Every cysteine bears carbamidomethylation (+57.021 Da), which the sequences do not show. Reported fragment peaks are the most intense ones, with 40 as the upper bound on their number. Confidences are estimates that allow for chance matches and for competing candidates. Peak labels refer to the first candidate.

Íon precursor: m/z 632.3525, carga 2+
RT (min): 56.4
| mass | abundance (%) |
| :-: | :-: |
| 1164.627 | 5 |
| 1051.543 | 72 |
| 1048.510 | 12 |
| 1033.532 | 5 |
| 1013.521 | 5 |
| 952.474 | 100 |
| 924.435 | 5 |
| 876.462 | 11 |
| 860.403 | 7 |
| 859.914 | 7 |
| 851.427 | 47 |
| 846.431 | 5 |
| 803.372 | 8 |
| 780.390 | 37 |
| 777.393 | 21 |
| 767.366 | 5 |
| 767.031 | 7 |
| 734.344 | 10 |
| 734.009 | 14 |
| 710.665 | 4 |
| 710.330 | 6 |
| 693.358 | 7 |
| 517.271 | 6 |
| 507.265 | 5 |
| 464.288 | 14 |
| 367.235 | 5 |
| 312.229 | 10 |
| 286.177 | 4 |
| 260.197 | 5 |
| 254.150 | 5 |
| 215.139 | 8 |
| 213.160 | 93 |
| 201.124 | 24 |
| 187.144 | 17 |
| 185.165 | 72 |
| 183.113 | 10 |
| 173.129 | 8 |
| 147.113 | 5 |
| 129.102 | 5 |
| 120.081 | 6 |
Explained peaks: 147.113 y1, 260.197 y2, 464.288 y4, 693.358 y6, 780.390 y7, 851.427 y8, 952.474 y9, 1051.543 y10, 1164.627 y11, 213.160 b2, 312.229 b3, 129.102 y1-H2O, 1033.532 y10-H2O, 517.271 y10-H2O++, 185.165 a2, 173.129 int VT-CO, 183.113 int VT-H2O, 201.124 int VT, 120.081 imm F
Proposed sequence: VLVTASNDGFIK
Confidence: near certain
Formula: C57H94N14O18; Precursor mass error: +2.7 ppm; Backbone bonds with an ion: 9 of 11; Organism: Cricetulus griseus; Measured neutral mass: 1262.690 Da; Stretches of unproven order: N7-D8, G9-F10

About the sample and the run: The sample analysed here came from Cricetulus griseus. Protein cleavage by trypsin. Measured on Orbitrap Eclipse (HCD).